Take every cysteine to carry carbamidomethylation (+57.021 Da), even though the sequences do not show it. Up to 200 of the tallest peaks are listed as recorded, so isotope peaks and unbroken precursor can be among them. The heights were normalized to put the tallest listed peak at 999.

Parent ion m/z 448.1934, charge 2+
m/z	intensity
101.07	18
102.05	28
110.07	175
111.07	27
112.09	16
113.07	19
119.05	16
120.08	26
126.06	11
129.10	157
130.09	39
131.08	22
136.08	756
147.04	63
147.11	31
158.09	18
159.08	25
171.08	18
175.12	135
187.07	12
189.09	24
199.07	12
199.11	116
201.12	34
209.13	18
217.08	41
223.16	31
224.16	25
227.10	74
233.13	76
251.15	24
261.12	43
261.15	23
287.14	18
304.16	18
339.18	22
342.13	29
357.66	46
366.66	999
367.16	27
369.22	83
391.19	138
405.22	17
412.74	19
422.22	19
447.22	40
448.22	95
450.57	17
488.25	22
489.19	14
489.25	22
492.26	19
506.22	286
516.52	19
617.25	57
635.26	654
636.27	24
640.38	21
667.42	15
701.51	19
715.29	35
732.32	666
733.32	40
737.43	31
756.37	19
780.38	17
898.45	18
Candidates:
1) YPEDSER (99%)
Modified residues: none
Chemical formula: C37H54N10O16
Calculated mass: 894.3719 Da
Error: +0.4 ppm
Matched intensity: 76%
From protein: Filaggrin (FLG, P20930)
Protein positions: 3872-3878
Organism: Homo sapiens
Assignments: {"102.05": "imm E", "112.09": "imm R-17", "136.08": "imm Y", "158.09": "y1-17", "175.12": "y1", "189.09": "internal-SE-28", "199.07": "internal-SE-18", "199.11": "internal-PE-28", "217.08": "internal-SE", "227.10": "internal-PE", "233.13": "a2", "261.12": "b2", "287.14": "y2-17", "304.16": "y2", "342.13": "internal-PED", "357.66": "y6-18(2+)", "366.66": "y6(2+)", "367.16": "y6(2+) 13C", "391.19": "y3", "489.19": "y4-17", "506.22": "y4", "617.25": "y5-18", "635.26": "y5", "636.27": "y5 13C", "715.29": "y6-17", "732.32": "y6", "733.32": "y6 13C"}

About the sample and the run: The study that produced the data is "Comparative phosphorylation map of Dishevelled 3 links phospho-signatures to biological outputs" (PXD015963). The sample under study is from Homo sapiens. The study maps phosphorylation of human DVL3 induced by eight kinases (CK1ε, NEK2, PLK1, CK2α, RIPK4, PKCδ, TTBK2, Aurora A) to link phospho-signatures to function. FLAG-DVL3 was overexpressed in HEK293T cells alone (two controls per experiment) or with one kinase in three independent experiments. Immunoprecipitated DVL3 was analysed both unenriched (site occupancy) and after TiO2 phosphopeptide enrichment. Sample conditions: strain: HEK293T; material: cells, anti-FLAG immunoprecipitate (DVL3 gel band); genotype: FLAG-DVL3 overexpression; treatment: Aurora A co-expression; extract: TiO2 phosphopeptide enrichment. For digestion, trypsin was used. Fragmentation by HCD; spectra measured on LTQ Orbitrap Elite.